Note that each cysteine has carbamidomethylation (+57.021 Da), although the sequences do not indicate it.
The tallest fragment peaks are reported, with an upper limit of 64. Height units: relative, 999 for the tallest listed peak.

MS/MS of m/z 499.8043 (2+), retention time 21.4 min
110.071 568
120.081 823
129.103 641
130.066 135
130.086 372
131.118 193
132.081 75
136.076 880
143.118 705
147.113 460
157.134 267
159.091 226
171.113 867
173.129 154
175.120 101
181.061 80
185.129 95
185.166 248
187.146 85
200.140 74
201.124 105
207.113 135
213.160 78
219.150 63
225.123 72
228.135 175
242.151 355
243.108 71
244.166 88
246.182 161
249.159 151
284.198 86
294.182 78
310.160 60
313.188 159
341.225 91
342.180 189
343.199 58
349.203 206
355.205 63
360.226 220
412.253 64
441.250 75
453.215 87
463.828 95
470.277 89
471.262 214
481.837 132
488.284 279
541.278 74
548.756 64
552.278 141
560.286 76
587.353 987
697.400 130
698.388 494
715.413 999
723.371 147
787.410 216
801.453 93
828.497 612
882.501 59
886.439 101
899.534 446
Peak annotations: 147.113 = y_1, 246.182 = y_2, 360.226 = y_3, 488.284 = y_4, 587.353 = y_5, 294.182 = y_5++, 715.413 = y_6, 828.497 = y_7, 899.534 = y_8, 171.113 = b_2, 284.198 = b_3, 412.253 = b_4, 129.103 = y_1-H2O, 130.086 = y_1-NH3, 343.199 = y_3-NH3, 470.277 = y_4-H2O, 471.262 = y_4-NH3, 698.388 = y_6-NH3, 882.501 = y_8-NH3, 143.118 = a_2, 157.134 = int(AI-CO), 185.129 = int(AI), 200.140 = int(QV-CO), 228.135 = int(QV), 242.151 = int(IQ), 243.108 = int(QN), 313.188 = int(AIQ), 342.180 = int(VQN), 441.250 = int(VQNV)
Possible sequences:
1. VAIQVQNVK, probability 99%
Modifications: none
Calculated monoisotopic mass: 997.5920 Da
Error: +2.0 ppm
Matched intensity: 61%
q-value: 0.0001

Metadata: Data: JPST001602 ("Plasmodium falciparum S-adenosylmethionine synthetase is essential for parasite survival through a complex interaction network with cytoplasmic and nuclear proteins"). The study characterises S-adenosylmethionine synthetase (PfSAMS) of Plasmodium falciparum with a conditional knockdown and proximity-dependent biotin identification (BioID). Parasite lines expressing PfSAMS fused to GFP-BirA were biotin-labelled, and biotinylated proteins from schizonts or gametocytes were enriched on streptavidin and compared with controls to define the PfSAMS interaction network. Sample conditions: organism: Plasmodium falciparum; strain: NF54; extract: streptavidin pull-down of biotinylated proteins; method: nanoLC-MS/MS Orbitrap Exploris 480 DDA positive mode. The sample was digested using trypsin. The experiment used HCD for fragmentation.